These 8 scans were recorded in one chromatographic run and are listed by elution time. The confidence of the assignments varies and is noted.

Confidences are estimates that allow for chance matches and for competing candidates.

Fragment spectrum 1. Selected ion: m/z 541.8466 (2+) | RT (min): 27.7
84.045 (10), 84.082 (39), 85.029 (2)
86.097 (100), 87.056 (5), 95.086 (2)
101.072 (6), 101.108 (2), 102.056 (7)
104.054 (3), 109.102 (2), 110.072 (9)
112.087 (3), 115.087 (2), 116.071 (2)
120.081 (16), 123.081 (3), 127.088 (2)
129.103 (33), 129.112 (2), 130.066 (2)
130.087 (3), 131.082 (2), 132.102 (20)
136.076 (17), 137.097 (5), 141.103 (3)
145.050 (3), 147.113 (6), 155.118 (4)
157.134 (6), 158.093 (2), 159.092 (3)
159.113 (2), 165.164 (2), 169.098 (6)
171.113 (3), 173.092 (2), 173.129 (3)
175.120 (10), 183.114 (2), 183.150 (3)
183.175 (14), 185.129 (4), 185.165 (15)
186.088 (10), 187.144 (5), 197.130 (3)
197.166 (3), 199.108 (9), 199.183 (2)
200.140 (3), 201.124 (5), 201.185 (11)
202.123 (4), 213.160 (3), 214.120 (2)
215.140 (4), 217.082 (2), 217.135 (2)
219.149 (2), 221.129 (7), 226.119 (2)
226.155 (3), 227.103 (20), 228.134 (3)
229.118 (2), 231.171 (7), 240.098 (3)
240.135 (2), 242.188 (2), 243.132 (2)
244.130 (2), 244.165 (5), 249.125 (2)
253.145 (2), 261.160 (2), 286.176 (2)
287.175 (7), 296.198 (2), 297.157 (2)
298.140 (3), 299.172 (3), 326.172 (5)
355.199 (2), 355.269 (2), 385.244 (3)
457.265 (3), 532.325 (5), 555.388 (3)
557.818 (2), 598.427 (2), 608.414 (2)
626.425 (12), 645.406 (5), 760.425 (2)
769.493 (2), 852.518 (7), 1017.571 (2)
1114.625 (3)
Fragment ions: 86.097 (imm L/I); 84.082 (imm K-NH3); 132.102 (y1); 626.425 (b6); 84.045 (imm E-H2O); 102.056 (imm E); 852.518 (b8); 231.171 (y2); 326.172 (PEV internal); 457.265 (y4); 298.140 (APE internal); 555.388 (b5); 213.160 (y2-H2O); 385.244 (ISLA internal); 598.427 (a6); 608.414 (b6-H2O); 101.108 (a1); 355.269 (b3); 242.188 (b2)
Possible peptides:
1. KIISLAPEVL (confidence 0.75)
2. anything else (confidence 0.25)

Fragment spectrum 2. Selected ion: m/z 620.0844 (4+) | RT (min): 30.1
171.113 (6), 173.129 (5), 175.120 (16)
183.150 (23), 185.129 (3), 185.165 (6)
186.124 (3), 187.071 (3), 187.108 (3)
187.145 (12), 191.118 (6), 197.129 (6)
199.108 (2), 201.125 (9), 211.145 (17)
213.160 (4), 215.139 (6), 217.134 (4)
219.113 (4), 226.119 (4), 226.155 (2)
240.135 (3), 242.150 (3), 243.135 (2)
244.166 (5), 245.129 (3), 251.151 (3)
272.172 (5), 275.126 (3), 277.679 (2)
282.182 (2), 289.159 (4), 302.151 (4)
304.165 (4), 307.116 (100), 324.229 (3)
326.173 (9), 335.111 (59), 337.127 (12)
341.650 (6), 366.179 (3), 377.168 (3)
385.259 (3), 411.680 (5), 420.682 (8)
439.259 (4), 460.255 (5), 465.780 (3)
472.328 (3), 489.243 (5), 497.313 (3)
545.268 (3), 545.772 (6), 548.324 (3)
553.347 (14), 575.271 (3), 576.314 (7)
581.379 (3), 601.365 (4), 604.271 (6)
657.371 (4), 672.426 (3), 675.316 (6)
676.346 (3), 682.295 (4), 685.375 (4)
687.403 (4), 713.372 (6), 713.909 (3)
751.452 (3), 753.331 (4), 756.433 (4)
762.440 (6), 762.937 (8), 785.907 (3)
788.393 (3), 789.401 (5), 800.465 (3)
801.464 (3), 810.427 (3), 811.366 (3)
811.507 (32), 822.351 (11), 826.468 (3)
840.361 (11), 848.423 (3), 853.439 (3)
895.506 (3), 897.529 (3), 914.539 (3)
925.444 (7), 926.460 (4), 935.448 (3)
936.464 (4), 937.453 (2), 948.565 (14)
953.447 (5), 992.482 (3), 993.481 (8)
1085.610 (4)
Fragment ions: 811.507 (y7); 175.120 (y1); 948.565 (y8); 822.351 (b8-H2O); 840.361 (b8); 326.173 (PID internal); 762.937 (y13²⁺+i); 420.682 (b8²⁺); 576.314 (PIDLH internal); 341.650 (b6²⁺); 762.440 (y13²⁺); 713.372 (PIDLHH internal); 411.680 (b8-H2O²⁺); 953.447 (b9); 601.365 (y5); 682.295 (b6); 753.331 (b7); 657.371 (y11²⁺); 439.259 (LPID internal); 324.229 (LPI internal); 366.179 (DLH internal); 472.328 (y4); 377.168 (b7²⁺); 713.909 (y12²⁺); 465.780 (y8-H2O²⁺)
Possible peptides:
1. DGHRTDASLPIDLHHPLEALLR isolated at M+1 (confidence 0.99)
Monoisotopic mass: 2475.2983 Da; Bond coverage: 11 of 21; Source protein: Ribonuclease BN (NITMOv2_1984, A0A0K2GBS7); Residues: 395-416; Order taken from the database: D1-D6, D12-H14, P16-L17, A19-L21

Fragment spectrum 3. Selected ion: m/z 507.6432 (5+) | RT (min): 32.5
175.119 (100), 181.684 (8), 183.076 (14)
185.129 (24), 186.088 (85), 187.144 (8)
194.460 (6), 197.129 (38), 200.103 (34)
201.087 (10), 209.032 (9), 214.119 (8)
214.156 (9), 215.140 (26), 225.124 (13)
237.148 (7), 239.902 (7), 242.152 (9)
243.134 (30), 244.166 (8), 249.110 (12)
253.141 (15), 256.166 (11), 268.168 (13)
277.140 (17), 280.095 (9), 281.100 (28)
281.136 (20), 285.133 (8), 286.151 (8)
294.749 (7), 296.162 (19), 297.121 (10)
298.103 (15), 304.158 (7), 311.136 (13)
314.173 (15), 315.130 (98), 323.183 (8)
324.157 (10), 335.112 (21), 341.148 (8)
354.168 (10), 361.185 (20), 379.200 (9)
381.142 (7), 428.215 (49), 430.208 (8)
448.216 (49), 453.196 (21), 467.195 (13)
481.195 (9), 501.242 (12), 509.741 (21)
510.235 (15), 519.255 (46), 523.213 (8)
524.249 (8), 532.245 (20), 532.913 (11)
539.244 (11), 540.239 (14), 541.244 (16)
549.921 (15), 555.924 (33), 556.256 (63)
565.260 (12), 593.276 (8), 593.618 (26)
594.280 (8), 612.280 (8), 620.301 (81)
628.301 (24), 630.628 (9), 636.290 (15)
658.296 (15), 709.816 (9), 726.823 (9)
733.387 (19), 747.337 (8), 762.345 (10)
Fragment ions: 175.119 (y1); 315.130 (b3); 186.088 (b2); 620.301 (y6); 556.256 (y17³⁺+i); 448.216 (y4); 428.215 (b4); 519.255 (y5); 197.129 (LT-H2O internal); 200.103 (AQ internal); 555.924 (y17³⁺); 243.134 (EL internal); 593.618 (y18³⁺); 215.140 (LT internal); 628.301 (b6); 185.129 (LA internal); 361.185 (y3); 532.245 (y16³⁺); 733.387 (y7); 296.162 (AEL-H2O internal); 298.103 (b3-NH3); 658.296 (y13²⁺); 314.173 (AEL internal); 183.076 (AE-H2O internal); 225.124 (EL-H2O internal); 501.242 (y5-H2O); 256.166 (LAA internal); 539.244 (b5-H2O); 201.087 (AE internal); 297.121 (b3-H2O); 762.345 (y15²⁺); 242.152 (QL internal); 726.823 (y14²⁺); 214.156 (QL-CO internal); 187.144 (LT-CO internal); 430.208 (y4-H2O); 286.151 (y2-H2O); 214.119 (AAA internal)
Possible peptides:
1. NAELEAQLAAAHSEASGLLTASGER + a calcium ion in place of two protons (+37.947 Da) (site open) (confidence 0.90)
Source protein: Putative Outer membrane protein, OmpA/MotB family (NITMOv2_0198, A0A0K2G6R5); Residues: 172-196

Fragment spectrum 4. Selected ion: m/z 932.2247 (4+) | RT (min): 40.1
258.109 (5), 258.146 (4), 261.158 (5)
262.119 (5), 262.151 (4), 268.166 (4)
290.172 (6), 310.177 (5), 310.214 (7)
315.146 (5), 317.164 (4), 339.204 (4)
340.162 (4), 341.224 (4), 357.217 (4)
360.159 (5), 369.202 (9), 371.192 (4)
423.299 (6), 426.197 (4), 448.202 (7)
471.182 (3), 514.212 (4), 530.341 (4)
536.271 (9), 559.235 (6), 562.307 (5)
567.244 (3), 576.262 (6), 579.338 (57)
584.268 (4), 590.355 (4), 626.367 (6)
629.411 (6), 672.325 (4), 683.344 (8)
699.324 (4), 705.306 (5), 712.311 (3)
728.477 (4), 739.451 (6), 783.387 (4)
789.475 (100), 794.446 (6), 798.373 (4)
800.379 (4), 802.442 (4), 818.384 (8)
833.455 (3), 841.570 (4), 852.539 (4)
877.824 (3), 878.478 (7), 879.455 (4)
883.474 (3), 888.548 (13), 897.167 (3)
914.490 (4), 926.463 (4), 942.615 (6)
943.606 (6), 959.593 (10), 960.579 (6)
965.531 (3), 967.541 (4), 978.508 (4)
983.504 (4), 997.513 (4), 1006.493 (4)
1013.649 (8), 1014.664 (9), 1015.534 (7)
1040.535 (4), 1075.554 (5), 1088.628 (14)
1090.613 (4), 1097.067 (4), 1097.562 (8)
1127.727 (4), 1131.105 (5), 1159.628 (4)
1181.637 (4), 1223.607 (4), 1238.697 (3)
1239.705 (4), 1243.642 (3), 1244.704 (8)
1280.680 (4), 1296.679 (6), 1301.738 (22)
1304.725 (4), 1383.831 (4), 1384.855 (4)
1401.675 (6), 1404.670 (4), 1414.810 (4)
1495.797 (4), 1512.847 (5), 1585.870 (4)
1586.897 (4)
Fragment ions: 789.475 (y7); 579.338 (y5); 1301.738 (y13); 1088.628 (y10); 888.548 (y8); 959.593 (y9); 369.202 (y3); 818.384 (b7); 1244.704 (y12); 1097.562 (y22²⁺+i); 1015.534 (y21²⁺); 448.202 (b4); 310.214 (VPI internal); 290.172 (y5²⁺); 559.235 (b5-NH3); 576.262 (b5); 705.306 (b6); 315.146 (WQ internal); 262.119 (b3); 562.307 (y5-NH3); 258.109 (QE internal); 1414.810 (y14); 978.508 (y20-NH3²⁺); 1097.067 (y22²⁺); 1585.870 (y16); 371.192 (QEL internal); 800.379 (b7-H2O); 268.166 (AVP internal)
Possible peptides:
1. GGFWQELLNSDATLYGGSGWGNLGGVEAVPIPLHGR isolated at M+1 (confidence 0.85)
2. anything else (confidence 0.15)
Monoisotopic mass: 3723.8434 Da; Bond coverage: 17 of 35; Source protein: 1,4-alpha-glucan branching enzyme GlgB (glgB, A0A0K2GH17); Residues: 588-623; Order taken from the database: G1-F3, L8-L14, G16-W20, G21-N22, G25-V26, P30-I31, P32-L33, H34-R36

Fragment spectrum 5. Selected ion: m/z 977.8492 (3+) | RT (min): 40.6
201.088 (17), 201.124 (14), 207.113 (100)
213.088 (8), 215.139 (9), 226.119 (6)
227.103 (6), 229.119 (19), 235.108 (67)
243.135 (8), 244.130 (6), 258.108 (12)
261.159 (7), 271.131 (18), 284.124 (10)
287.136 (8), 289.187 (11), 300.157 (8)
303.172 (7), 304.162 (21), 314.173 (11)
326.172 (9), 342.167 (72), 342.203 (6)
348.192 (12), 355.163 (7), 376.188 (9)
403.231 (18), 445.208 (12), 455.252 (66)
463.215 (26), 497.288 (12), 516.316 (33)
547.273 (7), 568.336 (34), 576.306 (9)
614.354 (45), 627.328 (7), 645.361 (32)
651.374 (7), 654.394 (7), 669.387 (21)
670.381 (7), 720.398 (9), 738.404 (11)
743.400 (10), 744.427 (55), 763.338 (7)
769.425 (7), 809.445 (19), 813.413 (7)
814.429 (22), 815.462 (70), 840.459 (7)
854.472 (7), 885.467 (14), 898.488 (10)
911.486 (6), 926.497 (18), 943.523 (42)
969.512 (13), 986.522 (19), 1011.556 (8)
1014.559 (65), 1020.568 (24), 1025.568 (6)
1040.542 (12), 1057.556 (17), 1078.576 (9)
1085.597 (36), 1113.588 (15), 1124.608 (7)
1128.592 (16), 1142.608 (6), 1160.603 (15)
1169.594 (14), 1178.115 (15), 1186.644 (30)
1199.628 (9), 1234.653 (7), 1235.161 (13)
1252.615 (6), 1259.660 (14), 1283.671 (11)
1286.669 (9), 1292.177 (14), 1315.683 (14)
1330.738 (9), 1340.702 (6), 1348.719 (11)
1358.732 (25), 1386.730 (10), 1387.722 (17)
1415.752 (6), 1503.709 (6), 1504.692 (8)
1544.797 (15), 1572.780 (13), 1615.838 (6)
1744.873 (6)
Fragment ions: 207.113 (a2); 815.462 (y7); 235.108 (b2); 1014.559 (y9); 744.427 (y6); 943.523 (y8); 1085.597 (y10); 516.316 (y4); 645.361 (y5); 1186.644 (y11); 463.215 (b4); 1358.732 (b12); 1020.568 (y19²⁺); 304.162 (y2); 229.119 (LD internal); 926.497 (y8-NH3); 403.231 (y3); 201.088 (EA internal); 1387.722 (y13+i); 1178.115 (y22²⁺); 1544.797 (b14); 1113.588 (y21²⁺); 1160.603 (b10); 1292.177 (y24²⁺); 201.124 (LD-CO internal); 1315.683 (y12); 1259.660 (b11); 1235.161 (y23²⁺+i); 1572.780 (y15); 258.108 (GEA internal); 348.192 (b3); 445.208 (b4-H2O); 314.173 (y5-H2O²⁺); 1348.719 (y25²⁺); 1386.730 (y13); 376.188 (FLD internal); 576.306 (b5); 1330.738 (a12); 215.139 (LE-CO internal); 243.135 (LE internal); 287.136 (y2-NH3); 1011.556 (y19-H2O²⁺); 300.157 (ADL internal); 1234.653 (y23²⁺); 261.159 (FL internal); 1744.873 (b16); 226.119 (TAA-H2O internal); 1615.838 (b15); 1415.752 (b13); 244.130 (TAA internal); 342.203 (LDL internal)
Possible peptides:
1. SFLDLEADLRVVGEAETAAQAVELVER isolated at M+1 (confidence 0.99)
Monoisotopic mass: 2929.5033 Da; Bond coverage: 22 of 26; Source protein: Transcriptional regulatory protein DevR (DosR) (devR, A0A0K2G7Q0); Residues: 23-49; Order taken from the database: S1-F2, A7-D8, L9-R10, E26-R27

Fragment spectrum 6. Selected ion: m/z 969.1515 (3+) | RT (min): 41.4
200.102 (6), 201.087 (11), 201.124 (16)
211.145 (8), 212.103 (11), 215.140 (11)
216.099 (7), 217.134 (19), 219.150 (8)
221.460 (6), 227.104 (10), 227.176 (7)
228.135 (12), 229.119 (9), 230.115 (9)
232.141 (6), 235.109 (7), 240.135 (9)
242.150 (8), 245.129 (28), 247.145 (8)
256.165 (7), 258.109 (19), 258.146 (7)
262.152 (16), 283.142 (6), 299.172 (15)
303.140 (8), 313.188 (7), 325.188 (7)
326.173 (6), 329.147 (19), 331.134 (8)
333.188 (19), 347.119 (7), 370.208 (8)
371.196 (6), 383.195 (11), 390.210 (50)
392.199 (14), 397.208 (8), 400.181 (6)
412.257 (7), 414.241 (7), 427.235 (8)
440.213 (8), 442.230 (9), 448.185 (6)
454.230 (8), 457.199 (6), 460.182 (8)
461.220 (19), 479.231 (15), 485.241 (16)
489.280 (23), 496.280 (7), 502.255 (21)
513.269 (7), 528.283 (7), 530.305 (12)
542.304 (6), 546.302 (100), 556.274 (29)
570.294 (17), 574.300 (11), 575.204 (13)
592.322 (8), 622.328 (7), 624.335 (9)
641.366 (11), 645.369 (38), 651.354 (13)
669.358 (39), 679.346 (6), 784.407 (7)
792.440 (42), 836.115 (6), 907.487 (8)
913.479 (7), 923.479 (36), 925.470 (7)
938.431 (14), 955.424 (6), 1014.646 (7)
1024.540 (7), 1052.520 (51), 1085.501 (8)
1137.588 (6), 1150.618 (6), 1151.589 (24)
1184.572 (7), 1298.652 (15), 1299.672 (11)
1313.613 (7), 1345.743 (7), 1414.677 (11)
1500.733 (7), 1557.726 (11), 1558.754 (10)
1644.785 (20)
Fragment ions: 546.302 (y6); 1052.520 (y10); 390.210 (y4); 792.440 (y8); 669.358 (b8); 645.369 (y7); 923.479 (y9); 245.129 (y2-NH3); 1151.589 (y11); 489.280 (y5); 1644.785 (y16); 333.188 (y3); 329.147 (AGEA internal); 258.109 (AGE internal); 570.294 (b7); 201.124 (SI internal); 262.152 (y2); 1298.652 (y12); 479.231 (PFFS internal); 392.199 (PFF internal); 651.354 (b8-H2O); 228.135 (AGV internal); 201.087 (EA internal); 641.366 (a8); 1557.726 (y15); 229.119 (VE internal); 240.135 (ISG-H2O internal); 442.230 (b5); 219.150 (FV-CO internal); 242.150 (IAG internal); 247.145 (FV internal); 235.109 (FS internal); 258.146 (ISG internal); 325.188 (AGVP internal); 1500.733 (y14); 913.479 (b10); 528.283 (y6-H2O); 216.099 (GAS internal); 513.269 (b6); 313.188 (b4); 256.165 (b3); 347.119 (SGSD internal); 679.346 (PFFSIS internal); 371.196 (IAGE internal)
Possible peptides:
1. AIAGEAGVPFFSISGSDFVEMFVGVGASR isolated at M+1 (confidence 0.99)
Monoisotopic mass: 2903.4164 Da; Bond coverage: 21 of 28; Source protein: ATP-dependent zinc metalloprotease FtsH (ftsH, A0A0K2GB75); Residues: 206-234; Order taken from the database: A1-A3, P9-F10, F11-I13, S16-D17, S28-R29

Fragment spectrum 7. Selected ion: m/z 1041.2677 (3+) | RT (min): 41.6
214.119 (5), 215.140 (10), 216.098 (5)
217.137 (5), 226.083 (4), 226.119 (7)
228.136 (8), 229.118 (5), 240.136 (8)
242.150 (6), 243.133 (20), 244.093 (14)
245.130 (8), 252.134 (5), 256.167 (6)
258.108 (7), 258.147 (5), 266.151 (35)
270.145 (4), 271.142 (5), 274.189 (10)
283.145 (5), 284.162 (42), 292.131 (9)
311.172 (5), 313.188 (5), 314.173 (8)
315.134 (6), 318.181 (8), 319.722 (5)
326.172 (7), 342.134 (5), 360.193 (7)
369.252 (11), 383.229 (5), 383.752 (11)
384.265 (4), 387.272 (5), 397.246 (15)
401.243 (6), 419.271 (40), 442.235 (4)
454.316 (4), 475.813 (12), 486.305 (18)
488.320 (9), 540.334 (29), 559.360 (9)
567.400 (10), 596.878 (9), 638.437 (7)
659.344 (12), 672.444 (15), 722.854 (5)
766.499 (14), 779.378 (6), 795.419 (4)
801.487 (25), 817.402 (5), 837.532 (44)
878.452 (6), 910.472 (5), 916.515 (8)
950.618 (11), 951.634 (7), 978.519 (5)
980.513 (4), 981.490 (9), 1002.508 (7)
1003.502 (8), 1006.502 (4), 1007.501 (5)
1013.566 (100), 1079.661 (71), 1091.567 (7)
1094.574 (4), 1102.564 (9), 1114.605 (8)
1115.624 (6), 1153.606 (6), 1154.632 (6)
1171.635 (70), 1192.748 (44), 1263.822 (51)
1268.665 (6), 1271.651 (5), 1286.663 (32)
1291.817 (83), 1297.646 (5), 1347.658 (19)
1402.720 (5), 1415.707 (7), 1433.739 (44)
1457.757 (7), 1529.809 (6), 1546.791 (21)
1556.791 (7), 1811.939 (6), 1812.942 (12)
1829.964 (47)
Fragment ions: 1013.566 (y9); 1291.817 (b12); 1079.661 (b10); 1171.635 (y11); 1263.822 (a12); 1829.964 (y17); 837.532 (b8); 1192.748 (b11); 1433.739 (y13); 284.162 (VPS internal); 419.271 (b8²⁺); 266.151 (VPS-H2O internal); 1286.663 (y12); 540.334 (b10²⁺); 801.487 (y7); 243.133 (LE internal); 397.246 (LVPS internal); 672.444 (y6); 766.499 (b7); 475.813 (b9²⁺); 1812.942 (y17-NH3); 659.344 (PSVLFD internal); 950.618 (b9); 383.752 (b7²⁺); 369.252 (LALA internal); 215.140 (TL internal); 567.400 (b5); 274.189 (y2); 559.360 (y5); 488.320 (y4); 596.878 (b11²⁺); 916.515 (y8); 314.173 (ALE internal); 1114.605 (y10); 1415.707 (y13-H2O); 638.437 (b6); 256.167 (ALA internal); 1268.665 (y12-H2O); 401.243 (y7²⁺); 313.188 (LAQ internal); 383.229 (VPSV internal); 271.142 (AQA internal); 319.722 (b6²⁺); 387.272 (y3); 342.134 (PDE internal); 442.235 (QALE internal); 454.316 (b4)
Possible peptides:
1. RLLALAQALELVPSVLFDGTPDELATLVR isolated at M+1 (confidence 0.99)
Monoisotopic mass: 3119.7594 Da; Bond coverage: 21 of 28; Source protein: Probable inorganic carbon transporter subunit DabA (dabA, A0A0K2GK39); Residues: 408-436; Order taken from the database: R1-A4, P13-L16, V28-R29

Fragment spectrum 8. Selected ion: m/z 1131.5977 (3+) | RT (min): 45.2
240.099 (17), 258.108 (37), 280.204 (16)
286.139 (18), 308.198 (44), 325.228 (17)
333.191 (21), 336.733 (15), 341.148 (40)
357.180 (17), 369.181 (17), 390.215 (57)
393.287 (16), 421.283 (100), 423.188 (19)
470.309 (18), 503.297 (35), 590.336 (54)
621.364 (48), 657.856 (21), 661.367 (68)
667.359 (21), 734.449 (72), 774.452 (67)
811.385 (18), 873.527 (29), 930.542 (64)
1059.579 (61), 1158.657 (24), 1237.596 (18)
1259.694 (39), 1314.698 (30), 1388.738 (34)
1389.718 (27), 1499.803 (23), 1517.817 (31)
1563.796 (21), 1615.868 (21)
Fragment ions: 421.283 (IPPL internal); 734.449 (b7); 661.367 (y6); 774.452 (y7); 930.542 (y9); 1059.579 (y10); 390.215 (y3); 590.336 (y5); 621.364 (b6); 308.198 (IPP internal); 1259.694 (y12); 258.108 (QE internal); 503.297 (y4); 1388.738 (y13); 873.527 (y8); 1158.657 (y11); 1499.803 (y14-NH3); 1615.868 (y15); 333.191 (y2); 286.139 (VEG internal); 240.099 (QE-H2O internal)
Possible peptides:
1. EAIPPLLPLLEDENTMVQETVEGVLASLGWK isolated at M+1 (confidence 0.85)
2. EAIPPLLPLLEDEN[Deamidated]TMVQETVEGVLASLGWK (confidence 0.15)
Deamidation and a 13C precursor both add about 1 Da.
Monoisotopic mass: 3390.7633 Da; Bond coverage: 15 of 30; Source protein: HEAT repeat domain-containing protein (NITMOv2_4496, A0A0K2GIV2); Residues: 221-251; Order taken from the database: E1-L6, P8-M16, V17-Q18, W30-K31

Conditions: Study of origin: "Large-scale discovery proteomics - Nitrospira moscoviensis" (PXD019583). organism=Nitrospira moscoviensis. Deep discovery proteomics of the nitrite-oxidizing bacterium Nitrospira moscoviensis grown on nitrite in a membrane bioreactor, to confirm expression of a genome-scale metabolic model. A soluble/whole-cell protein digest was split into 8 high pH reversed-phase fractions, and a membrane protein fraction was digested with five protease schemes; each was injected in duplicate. Conditions of this sample: strain: M-1; genome: NZ_CP011801.1; material: cells; medium: NOB mineral salts medium with nitrite; setting: membrane bioreactor, steady state; extract: membrane protein fraction (DDM solubilised). Digestion enzyme: trypsin. Data were collected on Q Exactive.